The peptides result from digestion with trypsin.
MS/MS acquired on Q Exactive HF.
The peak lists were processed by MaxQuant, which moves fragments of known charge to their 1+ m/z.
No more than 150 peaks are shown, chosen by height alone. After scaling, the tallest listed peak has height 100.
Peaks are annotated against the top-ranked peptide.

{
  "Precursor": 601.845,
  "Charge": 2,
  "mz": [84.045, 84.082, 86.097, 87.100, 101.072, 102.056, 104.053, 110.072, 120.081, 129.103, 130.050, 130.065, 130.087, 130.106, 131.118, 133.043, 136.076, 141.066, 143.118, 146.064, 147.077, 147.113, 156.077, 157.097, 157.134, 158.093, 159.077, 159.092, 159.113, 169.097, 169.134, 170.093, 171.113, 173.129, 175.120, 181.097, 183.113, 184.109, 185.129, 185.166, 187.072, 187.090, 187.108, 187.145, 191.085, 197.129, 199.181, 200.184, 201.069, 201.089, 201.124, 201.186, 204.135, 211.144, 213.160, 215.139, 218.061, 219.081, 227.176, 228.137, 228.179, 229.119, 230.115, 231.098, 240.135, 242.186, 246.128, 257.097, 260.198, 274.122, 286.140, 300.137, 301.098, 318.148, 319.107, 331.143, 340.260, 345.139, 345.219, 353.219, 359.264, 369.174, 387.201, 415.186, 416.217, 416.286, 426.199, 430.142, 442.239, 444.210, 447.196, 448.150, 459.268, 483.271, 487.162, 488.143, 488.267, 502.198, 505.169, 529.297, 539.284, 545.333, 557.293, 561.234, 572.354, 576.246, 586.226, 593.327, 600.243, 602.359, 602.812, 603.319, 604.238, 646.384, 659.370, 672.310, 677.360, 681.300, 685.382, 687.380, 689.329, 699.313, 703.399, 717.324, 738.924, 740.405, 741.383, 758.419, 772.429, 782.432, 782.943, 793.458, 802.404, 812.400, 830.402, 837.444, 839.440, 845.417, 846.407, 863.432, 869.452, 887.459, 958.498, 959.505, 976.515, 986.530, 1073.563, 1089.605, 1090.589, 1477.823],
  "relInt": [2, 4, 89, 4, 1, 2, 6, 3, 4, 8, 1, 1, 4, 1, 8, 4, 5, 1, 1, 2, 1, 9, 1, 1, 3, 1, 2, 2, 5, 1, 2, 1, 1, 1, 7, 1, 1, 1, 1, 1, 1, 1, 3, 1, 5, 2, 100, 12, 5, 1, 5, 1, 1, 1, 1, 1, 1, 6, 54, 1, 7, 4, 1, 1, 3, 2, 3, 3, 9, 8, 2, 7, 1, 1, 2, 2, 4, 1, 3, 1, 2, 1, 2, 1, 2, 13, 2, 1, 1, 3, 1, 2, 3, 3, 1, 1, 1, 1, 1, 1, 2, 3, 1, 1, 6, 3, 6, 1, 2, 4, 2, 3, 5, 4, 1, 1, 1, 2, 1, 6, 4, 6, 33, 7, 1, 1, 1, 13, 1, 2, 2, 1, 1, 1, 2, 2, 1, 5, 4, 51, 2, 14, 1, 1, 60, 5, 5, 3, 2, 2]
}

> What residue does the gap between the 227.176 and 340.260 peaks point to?
The spacing comes out at 113.084. That corresponds to leucine or isoleucine (L/I), residue mass 113.084.

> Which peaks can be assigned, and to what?
- 147.113: y1 +K
- 260.198: y2 +I
- 359.264: y3 +V
- 416.286: y4 +G
- 545.333: y5 +E
- 646.384: y6 +T
- 703.399: y7 +G
- 863.432: y8 +C(+57.02)
- 976.515: y9 +L
- 1089.605: y10 +I
- 227.176: b2 +II
- 340.260: b3 +L
- 129.103: y1-H2O
- 130.087: y1-NH3
- 242.186: y2-H2O
- 845.417: y8-H2O
- 846.407: y8-NH3
- 958.498: y9-H2O
- 199.181: a2
- 593.327: p-NH3^2+
- 141.066: int(GT-H2O)
- 157.097: int(GV)
- 159.077: int(GT)
- 185.166: int(VI-CO)
- 187.072: int(EG)
- 213.160: int(VI)
- 218.061: int(C(+57.02)G)
- 231.098: int(TE)
- 246.128: int(LC(+57.02)-CO)
- 274.122: int(LC(+57.02))
- 286.140: int(EGV)
- 301.098: int(C(+57.02)GT-H2O)
- 319.107: int(C(+57.02)GT)
- 331.143: int(LC(+57.02)G)
- 345.139: int(GTEG)
- 448.150: int(C(+57.02)GTE)
- 84.045: immonium E-H2O
- 84.082: immonium K-NH3
- 86.097: immonium L/I
- 102.056: immonium E
- 133.043: immonium C(cam)
- 87.100: immonium L/I iso1
- 200.184: a2 iso1
- 228.179: b2 iso1
- 959.505: y9-H2O iso1

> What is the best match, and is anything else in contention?
1. IILC(+57.02)GTEGVIK | 99%

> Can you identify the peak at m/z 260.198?
Ion: y2. m/z: 260.198. Corresponds to the last 2 residues (IK), charge 1+.